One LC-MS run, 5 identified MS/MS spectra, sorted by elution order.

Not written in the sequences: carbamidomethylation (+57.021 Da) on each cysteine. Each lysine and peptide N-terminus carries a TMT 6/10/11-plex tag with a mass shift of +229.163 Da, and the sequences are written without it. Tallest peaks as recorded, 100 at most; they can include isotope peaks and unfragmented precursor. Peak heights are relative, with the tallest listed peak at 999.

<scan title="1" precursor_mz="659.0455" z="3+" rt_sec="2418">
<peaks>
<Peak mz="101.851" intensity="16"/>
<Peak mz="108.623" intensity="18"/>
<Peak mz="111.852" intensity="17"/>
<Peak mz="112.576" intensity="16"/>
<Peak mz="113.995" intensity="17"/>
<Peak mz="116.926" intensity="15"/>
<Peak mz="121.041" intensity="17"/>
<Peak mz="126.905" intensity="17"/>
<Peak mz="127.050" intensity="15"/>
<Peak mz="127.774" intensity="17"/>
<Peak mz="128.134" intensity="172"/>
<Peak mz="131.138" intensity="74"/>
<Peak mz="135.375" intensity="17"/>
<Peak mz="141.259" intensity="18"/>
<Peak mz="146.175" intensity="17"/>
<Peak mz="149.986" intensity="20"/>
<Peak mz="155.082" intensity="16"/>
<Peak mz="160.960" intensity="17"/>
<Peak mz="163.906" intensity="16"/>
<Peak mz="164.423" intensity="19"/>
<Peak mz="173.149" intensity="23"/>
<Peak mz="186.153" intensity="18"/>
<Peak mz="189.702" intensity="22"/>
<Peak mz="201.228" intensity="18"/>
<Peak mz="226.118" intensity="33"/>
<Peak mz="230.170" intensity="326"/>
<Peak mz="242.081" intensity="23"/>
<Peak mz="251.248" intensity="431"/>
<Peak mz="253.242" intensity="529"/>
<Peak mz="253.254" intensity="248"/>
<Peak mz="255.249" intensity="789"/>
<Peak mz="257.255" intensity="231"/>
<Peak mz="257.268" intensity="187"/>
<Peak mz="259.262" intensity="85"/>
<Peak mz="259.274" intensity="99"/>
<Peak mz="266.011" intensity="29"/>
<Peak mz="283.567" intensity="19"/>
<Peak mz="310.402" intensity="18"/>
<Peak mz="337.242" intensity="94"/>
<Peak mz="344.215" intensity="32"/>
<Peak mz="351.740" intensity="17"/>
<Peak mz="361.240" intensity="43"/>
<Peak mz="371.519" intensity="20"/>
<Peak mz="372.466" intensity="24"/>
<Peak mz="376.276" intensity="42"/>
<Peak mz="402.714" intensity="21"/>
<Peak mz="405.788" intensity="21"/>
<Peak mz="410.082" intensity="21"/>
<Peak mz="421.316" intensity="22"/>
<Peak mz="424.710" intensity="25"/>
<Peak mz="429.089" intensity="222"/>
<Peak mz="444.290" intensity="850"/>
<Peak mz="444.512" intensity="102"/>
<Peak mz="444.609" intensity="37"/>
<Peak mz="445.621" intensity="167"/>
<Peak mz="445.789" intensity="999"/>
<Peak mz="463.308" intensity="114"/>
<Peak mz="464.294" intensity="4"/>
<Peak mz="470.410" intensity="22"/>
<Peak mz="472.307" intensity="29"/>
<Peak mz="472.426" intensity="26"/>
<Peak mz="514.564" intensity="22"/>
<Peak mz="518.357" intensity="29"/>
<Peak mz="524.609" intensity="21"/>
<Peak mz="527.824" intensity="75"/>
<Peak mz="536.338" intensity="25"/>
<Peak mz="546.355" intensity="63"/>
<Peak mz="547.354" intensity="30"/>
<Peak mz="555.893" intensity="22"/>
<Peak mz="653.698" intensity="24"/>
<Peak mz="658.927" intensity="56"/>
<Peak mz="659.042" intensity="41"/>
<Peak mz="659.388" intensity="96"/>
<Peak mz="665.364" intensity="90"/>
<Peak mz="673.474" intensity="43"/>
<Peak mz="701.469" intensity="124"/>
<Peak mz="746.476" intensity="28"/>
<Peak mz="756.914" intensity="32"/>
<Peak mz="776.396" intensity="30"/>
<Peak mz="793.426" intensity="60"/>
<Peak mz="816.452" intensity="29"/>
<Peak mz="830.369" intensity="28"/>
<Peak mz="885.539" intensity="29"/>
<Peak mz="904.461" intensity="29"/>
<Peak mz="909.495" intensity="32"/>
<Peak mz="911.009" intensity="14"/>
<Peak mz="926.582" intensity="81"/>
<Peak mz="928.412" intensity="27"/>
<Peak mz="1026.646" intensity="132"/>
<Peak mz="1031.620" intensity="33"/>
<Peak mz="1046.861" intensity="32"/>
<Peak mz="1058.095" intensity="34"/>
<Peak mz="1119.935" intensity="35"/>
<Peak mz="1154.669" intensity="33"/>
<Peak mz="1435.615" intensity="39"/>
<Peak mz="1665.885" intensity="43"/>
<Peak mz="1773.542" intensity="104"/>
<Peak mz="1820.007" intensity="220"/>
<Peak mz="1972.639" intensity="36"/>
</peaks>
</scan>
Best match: NKPQQQQSDSK - strong
What each peak is: 376.276 is y_1+; 463.308 is y_2+; 665.364 is y_4+; 793.426 is y_5+; 816.452 is y_10++; 344.215 is b_1+; 701.469 is b_2+; 926.582 is b_4+; 527.824 is b_5++; 756.914 is b_9++; 776.396 is y_5-NH3+; 904.461 is y_6-NH3+; 673.474 is a_2+; 659.042 is p+++; 230.170 is tag ion; 128.134 is reporter ion; 131.138 is reporter ion

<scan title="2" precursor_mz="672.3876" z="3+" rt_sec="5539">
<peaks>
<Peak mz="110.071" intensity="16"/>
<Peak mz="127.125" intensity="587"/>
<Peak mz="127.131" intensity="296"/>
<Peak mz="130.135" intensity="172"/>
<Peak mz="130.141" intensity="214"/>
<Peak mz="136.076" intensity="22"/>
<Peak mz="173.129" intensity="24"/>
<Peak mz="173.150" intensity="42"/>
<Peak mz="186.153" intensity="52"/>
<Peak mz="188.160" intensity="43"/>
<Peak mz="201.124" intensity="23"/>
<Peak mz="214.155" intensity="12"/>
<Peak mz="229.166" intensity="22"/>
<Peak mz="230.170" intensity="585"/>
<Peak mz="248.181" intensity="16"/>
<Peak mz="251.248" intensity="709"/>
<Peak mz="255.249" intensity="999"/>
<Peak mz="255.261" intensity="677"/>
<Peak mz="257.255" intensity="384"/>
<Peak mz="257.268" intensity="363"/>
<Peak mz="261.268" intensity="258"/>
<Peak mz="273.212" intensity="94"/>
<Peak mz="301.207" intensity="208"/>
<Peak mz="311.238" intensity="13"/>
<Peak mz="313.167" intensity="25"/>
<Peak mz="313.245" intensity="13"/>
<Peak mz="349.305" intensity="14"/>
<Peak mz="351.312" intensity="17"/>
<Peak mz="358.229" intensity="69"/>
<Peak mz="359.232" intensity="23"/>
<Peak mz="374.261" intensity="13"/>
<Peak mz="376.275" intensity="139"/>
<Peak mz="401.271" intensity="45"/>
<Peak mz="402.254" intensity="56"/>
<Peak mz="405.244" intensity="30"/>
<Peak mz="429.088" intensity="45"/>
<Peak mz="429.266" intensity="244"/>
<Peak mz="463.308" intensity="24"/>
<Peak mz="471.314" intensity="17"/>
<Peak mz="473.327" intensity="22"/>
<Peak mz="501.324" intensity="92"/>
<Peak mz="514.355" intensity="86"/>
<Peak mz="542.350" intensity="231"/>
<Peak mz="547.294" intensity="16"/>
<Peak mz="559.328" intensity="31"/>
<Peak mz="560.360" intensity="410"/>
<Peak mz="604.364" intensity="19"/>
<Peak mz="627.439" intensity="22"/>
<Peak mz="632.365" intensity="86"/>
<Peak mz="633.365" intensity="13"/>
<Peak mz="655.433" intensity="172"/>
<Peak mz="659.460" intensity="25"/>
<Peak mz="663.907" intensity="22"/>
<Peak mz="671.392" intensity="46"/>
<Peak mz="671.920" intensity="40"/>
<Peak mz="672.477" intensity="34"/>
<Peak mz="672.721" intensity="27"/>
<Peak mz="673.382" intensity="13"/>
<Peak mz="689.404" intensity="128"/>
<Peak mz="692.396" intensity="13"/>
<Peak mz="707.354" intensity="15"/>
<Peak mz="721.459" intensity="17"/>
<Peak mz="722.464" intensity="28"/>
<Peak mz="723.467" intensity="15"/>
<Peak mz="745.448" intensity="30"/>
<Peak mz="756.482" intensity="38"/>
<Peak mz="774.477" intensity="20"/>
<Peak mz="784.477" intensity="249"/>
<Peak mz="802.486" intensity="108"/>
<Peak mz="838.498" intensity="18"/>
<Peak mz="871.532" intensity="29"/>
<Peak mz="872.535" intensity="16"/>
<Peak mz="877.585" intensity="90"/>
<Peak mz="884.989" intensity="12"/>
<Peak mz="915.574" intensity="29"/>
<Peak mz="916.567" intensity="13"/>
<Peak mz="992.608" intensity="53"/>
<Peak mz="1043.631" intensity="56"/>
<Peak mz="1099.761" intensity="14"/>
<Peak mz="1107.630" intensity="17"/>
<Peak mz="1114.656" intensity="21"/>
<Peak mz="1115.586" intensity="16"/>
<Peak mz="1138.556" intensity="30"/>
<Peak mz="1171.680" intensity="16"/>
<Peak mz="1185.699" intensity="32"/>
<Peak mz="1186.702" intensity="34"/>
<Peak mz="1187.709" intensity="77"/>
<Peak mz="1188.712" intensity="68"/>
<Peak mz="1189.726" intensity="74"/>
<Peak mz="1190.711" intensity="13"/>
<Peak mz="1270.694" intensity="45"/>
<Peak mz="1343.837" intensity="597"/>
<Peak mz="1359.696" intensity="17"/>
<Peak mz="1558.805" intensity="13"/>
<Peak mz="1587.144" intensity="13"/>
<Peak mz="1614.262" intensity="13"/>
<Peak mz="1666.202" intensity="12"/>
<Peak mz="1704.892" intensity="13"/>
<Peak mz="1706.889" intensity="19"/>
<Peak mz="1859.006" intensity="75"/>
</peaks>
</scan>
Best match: ATVMIYDDGSKK - strong
What each peak is: 376.275 is y_1+; 877.585 is y_4+; 992.608 is y_5+; 1107.630 is y_6+; 1270.694 is y_7+; 692.396 is y_8++; 301.207 is b_1+; 402.254 is b_2+; 501.324 is b_3+; 632.365 is b_4+; 745.448 is b_5+; 1138.556 is b_8+; 273.212 is a_1+; 374.261 is a_2+; 473.327 is a_3+; 604.364 is a_4+; 136.076 is imm. Y; 230.170 is tag ion; 127.125 is reporter ion; 127.131 is reporter ion; 130.135 is reporter ion; 130.141 is reporter ion; 633.365 is b_4+ iso1

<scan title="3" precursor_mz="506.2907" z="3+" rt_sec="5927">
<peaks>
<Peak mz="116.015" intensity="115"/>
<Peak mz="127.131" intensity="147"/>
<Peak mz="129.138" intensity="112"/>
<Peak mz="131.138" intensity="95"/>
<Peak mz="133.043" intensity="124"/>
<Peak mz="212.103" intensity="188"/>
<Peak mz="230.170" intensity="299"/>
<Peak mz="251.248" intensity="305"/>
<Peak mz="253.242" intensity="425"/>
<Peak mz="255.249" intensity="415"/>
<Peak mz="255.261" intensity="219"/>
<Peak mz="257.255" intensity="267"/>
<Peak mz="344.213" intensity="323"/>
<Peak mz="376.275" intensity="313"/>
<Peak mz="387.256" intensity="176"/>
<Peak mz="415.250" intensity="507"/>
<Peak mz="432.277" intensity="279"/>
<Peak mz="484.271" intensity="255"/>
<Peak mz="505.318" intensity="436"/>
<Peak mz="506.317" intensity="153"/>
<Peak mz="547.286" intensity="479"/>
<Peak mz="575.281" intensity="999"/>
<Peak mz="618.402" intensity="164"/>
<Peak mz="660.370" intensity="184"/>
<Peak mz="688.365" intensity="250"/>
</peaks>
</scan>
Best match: NACLPNLEK - very strong
What each peak is: 376.275 is y_1+; 618.402 is y_3+; 344.213 is b_1+; 415.250 is b_2+; 575.281 is b_3+; 688.365 is b_4+; 387.256 is a_2+; 547.286 is a_3+; 660.370 is a_4+; 212.103 is int PN; 133.043 is imm. C(cam); 230.170 is tag ion; 127.131 is reporter ion; 129.138 is reporter ion; 131.138 is reporter ion

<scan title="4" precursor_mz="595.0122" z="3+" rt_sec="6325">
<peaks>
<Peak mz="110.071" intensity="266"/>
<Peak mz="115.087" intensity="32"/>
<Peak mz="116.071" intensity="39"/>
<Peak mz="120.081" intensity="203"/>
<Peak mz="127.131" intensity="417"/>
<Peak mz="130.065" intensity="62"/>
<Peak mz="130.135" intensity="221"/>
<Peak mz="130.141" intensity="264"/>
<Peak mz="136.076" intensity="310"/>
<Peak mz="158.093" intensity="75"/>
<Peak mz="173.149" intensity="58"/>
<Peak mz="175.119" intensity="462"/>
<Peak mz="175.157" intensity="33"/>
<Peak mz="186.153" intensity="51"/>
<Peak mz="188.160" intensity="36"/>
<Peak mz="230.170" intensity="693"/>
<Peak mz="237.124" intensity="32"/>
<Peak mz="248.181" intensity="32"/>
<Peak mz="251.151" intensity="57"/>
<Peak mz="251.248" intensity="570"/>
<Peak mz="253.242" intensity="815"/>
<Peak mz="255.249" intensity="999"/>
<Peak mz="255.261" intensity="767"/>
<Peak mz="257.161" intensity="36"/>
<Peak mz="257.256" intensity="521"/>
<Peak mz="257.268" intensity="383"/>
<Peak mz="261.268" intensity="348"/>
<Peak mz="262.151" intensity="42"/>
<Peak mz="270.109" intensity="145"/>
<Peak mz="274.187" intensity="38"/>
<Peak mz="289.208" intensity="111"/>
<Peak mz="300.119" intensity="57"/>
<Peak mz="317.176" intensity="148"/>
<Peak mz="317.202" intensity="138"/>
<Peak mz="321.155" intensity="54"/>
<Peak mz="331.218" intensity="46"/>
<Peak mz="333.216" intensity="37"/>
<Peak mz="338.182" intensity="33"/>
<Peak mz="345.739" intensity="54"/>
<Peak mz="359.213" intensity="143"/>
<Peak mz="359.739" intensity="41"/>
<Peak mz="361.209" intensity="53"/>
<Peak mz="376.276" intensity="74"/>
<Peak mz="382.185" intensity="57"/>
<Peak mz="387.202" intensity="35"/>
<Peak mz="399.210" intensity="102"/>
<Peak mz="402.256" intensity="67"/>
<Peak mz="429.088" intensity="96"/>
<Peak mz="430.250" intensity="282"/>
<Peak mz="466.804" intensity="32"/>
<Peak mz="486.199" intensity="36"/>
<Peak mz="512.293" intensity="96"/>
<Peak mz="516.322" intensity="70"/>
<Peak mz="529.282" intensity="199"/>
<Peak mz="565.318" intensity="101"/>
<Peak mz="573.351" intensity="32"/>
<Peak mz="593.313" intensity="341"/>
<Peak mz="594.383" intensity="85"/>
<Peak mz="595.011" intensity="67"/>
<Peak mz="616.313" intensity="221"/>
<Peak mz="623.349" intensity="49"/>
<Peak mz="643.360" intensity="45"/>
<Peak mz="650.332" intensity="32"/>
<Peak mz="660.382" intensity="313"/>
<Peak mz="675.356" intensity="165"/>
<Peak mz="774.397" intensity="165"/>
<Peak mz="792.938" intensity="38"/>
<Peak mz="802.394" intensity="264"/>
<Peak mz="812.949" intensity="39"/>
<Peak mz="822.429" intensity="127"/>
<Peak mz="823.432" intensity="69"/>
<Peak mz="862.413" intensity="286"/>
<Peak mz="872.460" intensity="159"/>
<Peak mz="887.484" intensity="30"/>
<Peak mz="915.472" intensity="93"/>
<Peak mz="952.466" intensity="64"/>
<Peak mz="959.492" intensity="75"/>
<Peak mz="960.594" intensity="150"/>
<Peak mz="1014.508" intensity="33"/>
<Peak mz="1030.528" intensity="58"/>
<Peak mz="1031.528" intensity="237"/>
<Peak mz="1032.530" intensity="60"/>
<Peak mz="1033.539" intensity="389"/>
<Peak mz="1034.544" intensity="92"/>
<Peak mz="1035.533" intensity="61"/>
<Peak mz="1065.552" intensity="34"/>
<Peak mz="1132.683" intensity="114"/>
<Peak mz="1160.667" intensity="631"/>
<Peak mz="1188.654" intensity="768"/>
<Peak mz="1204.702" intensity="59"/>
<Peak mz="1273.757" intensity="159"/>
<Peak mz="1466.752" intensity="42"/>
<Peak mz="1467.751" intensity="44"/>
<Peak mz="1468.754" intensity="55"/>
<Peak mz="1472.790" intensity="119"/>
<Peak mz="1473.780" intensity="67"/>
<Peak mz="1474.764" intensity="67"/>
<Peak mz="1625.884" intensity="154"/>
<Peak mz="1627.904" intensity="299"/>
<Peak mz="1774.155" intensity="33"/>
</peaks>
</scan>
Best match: MKLEAEIATYR - strong
What each peak is: 175.119 is y_1+; 338.182 is y_2+; 623.349 is y_5+; 952.466 is y_8+; 1065.552 is y_9+; 361.209 is b_1+; 359.739 is b_2++; 960.594 is b_4+; 516.322 is b_5++; 1160.667 is b_6+; 1273.757 is b_7+; 158.093 is y_1-NH3+; 321.155 is y_2-NH3+; 333.216 is a_1+; 1132.683 is a_6+; 595.011 is p+++; 136.076 is imm. Y; 230.170 is tag ion; 127.131 is reporter ion; 130.135 is reporter ion; 130.141 is reporter ion

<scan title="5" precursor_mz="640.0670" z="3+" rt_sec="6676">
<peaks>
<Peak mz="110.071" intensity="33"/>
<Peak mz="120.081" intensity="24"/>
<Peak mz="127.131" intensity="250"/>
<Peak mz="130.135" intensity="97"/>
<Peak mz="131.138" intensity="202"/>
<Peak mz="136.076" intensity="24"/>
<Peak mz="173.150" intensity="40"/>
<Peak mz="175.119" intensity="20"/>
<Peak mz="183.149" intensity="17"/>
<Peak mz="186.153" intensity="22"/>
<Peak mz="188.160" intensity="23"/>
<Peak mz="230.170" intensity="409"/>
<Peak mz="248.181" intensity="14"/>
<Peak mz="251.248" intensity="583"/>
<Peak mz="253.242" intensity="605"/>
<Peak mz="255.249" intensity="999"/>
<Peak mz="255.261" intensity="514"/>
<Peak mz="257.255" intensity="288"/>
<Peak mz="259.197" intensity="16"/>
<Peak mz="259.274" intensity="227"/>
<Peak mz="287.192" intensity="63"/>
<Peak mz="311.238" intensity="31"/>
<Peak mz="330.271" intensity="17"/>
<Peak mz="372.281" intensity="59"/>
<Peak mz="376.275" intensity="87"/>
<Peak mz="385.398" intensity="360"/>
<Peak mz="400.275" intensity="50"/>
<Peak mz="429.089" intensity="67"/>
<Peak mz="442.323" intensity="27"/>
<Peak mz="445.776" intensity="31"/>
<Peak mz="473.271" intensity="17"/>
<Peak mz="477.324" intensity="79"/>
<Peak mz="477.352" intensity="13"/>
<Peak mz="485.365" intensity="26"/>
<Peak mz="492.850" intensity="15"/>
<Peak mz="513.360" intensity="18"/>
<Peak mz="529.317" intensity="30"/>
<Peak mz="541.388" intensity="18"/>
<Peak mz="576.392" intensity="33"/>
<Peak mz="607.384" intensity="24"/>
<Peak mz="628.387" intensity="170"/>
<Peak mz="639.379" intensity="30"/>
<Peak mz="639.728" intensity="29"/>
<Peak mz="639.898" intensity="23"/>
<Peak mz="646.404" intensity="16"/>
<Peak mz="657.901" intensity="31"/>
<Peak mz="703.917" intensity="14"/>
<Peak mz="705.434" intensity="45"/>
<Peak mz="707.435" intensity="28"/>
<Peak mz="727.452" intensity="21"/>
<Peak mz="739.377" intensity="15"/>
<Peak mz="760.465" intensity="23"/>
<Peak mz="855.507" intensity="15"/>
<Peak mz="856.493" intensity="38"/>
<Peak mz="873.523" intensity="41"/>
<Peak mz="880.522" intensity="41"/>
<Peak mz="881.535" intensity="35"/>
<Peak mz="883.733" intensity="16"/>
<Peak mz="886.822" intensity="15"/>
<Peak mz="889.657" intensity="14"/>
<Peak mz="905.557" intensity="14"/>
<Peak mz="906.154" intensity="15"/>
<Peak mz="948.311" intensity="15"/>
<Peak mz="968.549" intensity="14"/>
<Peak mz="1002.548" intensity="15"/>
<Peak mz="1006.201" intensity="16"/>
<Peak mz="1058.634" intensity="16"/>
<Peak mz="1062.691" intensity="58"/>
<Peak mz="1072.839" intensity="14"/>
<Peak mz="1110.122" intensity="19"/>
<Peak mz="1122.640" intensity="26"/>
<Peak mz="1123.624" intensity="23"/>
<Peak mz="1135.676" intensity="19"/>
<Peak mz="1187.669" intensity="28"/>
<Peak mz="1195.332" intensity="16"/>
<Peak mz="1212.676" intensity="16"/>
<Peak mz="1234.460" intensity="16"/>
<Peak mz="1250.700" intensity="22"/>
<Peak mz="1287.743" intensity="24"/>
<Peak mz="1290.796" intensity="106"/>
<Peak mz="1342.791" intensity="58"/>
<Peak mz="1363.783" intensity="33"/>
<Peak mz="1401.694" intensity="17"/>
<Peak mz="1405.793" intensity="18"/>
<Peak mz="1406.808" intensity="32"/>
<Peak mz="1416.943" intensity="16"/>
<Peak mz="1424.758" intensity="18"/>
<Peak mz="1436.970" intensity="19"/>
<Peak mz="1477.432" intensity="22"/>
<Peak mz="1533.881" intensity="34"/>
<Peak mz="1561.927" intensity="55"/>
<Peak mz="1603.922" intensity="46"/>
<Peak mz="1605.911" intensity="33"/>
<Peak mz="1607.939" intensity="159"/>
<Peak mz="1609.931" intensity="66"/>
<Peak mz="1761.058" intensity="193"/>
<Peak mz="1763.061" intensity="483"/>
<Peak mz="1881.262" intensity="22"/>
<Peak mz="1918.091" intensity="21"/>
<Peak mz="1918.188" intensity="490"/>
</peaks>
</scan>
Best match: GLIDVEKEVTK - strong
What each peak is: 376.275 is y_1+; 477.324 is y_2+; 576.392 is y_3+; 705.434 is y_4+; 1062.691 is y_5+; 1290.796 is y_7+; 287.192 is b_1+; 400.275 is b_2+; 513.360 is b_3+; 628.387 is b_4+; 727.452 is b_5+; 856.493 is b_6+; 607.384 is b_7++; 1342.791 is b_8+; 259.197 is a_1+; 372.281 is a_2+; 485.365 is a_3+; 1918.188 is p+; 230.170 is tag ion; 127.131 is reporter ion; 130.135 is reporter ion; 131.138 is reporter ion

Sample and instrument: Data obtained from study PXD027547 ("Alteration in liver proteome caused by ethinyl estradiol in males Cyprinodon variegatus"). Taxon: Cyprinodon variegatus. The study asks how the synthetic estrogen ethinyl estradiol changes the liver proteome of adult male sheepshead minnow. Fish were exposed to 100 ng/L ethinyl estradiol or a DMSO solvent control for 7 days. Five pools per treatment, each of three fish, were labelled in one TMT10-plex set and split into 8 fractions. Experimental condition: run type: fraction series; material: liver; sex: male; TMT mix: 5 ethinyl estradiol 100 ng/L pools and 5 solvent control (DMSO) pools; time: 7 days exposure. Cleavage enzyme: trypsin. Mass spectrometer: LTQ Orbitrap Elite.